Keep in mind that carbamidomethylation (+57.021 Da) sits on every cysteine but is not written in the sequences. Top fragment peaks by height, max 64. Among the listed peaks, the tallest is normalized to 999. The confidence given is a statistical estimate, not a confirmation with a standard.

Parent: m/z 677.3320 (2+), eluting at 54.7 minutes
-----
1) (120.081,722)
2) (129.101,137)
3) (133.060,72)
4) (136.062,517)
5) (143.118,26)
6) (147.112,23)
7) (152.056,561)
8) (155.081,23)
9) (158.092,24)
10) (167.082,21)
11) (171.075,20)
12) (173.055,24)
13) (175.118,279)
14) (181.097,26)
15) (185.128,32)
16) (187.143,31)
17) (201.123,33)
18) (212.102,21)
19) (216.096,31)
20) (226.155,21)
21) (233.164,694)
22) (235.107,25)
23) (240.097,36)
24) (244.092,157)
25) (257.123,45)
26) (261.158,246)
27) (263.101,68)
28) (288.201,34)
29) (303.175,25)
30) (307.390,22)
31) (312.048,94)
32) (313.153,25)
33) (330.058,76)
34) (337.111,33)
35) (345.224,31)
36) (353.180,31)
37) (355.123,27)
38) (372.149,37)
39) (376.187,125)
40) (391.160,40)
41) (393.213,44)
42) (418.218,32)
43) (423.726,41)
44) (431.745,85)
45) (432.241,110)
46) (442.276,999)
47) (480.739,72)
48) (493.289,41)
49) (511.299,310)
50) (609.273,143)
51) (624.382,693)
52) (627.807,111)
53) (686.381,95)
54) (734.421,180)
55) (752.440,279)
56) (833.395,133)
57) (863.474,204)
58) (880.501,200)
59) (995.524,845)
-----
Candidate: LFDQQLS[+79.9663]PGLR [high, 99%]
Precursor mass error: +0.4 ppm | Bonds covered: 7 of 10 | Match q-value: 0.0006 | Protein match: Phosphatidylinositol 3,4,5-trisphosphate 5-phosphatase 1 (INPP5D, Q92835) | Protein positions: 237-247 | Species: Homo sapiens | Precursor neutral mass: 1352.649 Da | Residues the ladder does not order: L1-F2, Q4-L6
Marked peaks:
ion	m/z
y4	442.276
y9-H3PO4	995.524
imm(F)	120.081
a2	233.164
y6-H3PO4	624.382
y5-H3PO4	511.299
y1	175.118
y7-H3PO4	752.440
b2	261.158
y8-H3PO4	880.501
internal DQ	244.092
y5	609.273
y7-NH3	833.395
b3	376.187
y8-H2O²⁺	480.739
internal FD	263.101
internal QQ	257.123
internal FDQ	391.160
internal DQQ	372.149
y2	288.201
internal DQ-CO	216.096
y3	345.224
internal FD-CO	235.107
y1-NH3	158.092
internal PG	155.081

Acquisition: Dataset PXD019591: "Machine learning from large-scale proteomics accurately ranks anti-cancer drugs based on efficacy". Sample species: Homo sapiens. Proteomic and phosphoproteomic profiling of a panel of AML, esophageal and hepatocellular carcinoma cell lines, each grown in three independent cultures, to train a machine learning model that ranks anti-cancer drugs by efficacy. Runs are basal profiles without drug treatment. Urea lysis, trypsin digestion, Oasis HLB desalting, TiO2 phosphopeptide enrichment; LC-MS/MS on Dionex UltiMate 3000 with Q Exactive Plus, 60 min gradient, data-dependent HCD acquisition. Proteins were proteolysed with trypsin. The experiment used Q Exactive Plus as its mass spectrometer.